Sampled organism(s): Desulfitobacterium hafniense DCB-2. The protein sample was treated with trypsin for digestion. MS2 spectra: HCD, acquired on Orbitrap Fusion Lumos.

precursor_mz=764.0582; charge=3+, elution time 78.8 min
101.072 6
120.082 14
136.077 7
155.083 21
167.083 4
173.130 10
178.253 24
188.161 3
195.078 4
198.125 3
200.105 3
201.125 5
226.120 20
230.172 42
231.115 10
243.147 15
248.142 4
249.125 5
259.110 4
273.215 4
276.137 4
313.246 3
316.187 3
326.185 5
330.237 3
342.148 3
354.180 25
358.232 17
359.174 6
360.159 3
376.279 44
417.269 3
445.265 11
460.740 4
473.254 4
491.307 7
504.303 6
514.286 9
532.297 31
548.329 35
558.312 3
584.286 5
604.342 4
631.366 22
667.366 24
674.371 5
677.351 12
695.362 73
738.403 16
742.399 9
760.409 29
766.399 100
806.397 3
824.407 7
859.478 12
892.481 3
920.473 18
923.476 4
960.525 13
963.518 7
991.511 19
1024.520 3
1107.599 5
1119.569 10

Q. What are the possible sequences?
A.
#1 [TMT6plex]-QSSYAPGAQFTVEM[Oxidation]GDK[TMT6plex]	99%

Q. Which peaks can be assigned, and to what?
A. 101.072 is imm. Q, 120.082 is imm. F, 136.077 is imm. Y, 155.083 is internal PG, 173.130 is internal TV-CO, 200.105 is internal AQ, 201.125 is internal TV, 226.120 is internal APG, 230.172 is whole tag, 231.115 is internal FT-H2O, 248.142 is internal QF-CO, 249.125 is internal FT, 276.137 is internal QF, 330.237 is a1, 354.180 is internal PGAQ, 358.232 is b1, 376.279 is y1, 417.269 is a2, 445.265 is b2, 491.307 is y2, 504.303 is a3, 514.286 is b3-H2O, 532.297 is b3, 548.329 is y3, 631.366 is y4-CH4SO, 667.366 is a4, 677.351 is b4-H2O, 695.362 is b4, 738.403 is a5, 760.409 is y5-CH4SO, 766.399 is b5, 806.397 is y5-H2O, 824.407 is y5, 859.478 is y6-CH4SO, 892.481 is a7, 920.473 is b7, 923.476 is y6, 960.525 is y7-CH4SO, 963.518 is a8, 991.511 is b8, 1024.520 is y7, 1107.599 is y8-CH4SO, 1119.569 is b9

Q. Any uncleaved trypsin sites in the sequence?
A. No missed sites.